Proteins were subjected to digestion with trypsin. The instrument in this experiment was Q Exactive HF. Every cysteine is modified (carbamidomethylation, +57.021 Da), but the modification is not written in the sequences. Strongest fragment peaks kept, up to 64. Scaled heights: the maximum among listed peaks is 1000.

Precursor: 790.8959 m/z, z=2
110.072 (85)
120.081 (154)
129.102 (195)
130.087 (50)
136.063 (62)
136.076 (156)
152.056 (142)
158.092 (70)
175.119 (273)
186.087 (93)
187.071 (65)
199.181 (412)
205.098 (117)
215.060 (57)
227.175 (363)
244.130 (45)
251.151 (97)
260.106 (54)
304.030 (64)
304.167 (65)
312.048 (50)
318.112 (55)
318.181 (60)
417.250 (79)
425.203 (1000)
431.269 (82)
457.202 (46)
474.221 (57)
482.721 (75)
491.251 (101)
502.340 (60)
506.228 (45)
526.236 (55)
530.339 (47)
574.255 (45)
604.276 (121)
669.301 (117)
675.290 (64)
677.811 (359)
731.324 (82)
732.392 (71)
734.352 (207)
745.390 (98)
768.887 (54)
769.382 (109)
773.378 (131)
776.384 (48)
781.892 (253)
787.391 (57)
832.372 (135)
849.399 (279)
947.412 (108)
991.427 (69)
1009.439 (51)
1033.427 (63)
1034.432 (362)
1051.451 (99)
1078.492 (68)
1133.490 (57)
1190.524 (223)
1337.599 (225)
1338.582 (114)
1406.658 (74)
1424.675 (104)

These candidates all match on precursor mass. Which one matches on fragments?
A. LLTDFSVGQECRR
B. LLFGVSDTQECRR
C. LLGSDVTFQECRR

Candidate B. b and y ions that find a matching peak: 6 for A, 15 for B and 6 for C.

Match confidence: 0.99
Fragment matches: 175.119 (y1) | 491.251 (y3) | 849.399 (y6) | 425.203 (y6(2+)) | 482.721 (y7(2+)) | 1051.451 (y8) | 526.236 (y8(2+)) | 604.276 (y10(2+)) | 677.811 (y11(2+)) | 734.352 (y12(2+)) | 227.175 (b2) | 431.269 (b4) | 530.339 (b5) | 732.392 (b7) | 1406.658 (b12) | 158.092 (y1-NH3) | 474.221 (y3-NH3) | 731.324 (y5-NH3) | 832.372 (y6-NH3) | 1034.432 (y8-NH3) | 1133.490 (y9-NH3) | 1190.524 (y10-NH3) | 1337.599 (y11-NH3) | 669.301 (y11-NH3(2+)) | 199.181 (a2) | 502.340 (a5) | 781.892 (p-H2O(2+)) | 205.098 (internal-FG) | 244.130 (internal-GVS) | 304.167 (internal-FGV) | 318.181 (internal-LFG) | 417.250 (internal-LFGV) | 120.081 (imm. F)